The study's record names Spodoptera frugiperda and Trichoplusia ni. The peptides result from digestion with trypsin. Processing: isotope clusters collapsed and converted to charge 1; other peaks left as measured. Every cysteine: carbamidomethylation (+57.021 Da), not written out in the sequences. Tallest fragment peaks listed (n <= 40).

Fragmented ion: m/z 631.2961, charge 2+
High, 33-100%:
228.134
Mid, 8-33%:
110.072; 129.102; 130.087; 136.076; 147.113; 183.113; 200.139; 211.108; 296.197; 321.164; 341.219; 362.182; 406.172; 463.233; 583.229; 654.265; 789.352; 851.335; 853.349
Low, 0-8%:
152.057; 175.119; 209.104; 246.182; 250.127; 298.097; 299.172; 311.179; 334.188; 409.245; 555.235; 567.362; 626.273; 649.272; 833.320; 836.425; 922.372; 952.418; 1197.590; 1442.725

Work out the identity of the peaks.
147.11 = y1 +K, 246.18 = y2 +V, 409.25 = y3 +Y, 362.18 = b3 +(-17.03)-QLH, 463.23 = b4 +T, 853.35 = b7 +M(+15.99)QD, 129.10 = y1-H2O, 130.09 = y1-NH3, 789.35 = b7-CH4SO, 952.42 = b8-CH4SO, 334.19 = a3, 110.07 = imm. H, 136.08 = imm. Y

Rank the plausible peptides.
(-17.03)-QLHTM(+15.99)QDYVK
Chance of being right: 0.99

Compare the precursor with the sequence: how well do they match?
From the calculated m/z, 631.2977, an error of -2.6 ppm follows.

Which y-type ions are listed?
y1, y2 and y3.

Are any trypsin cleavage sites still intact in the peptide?
It has none.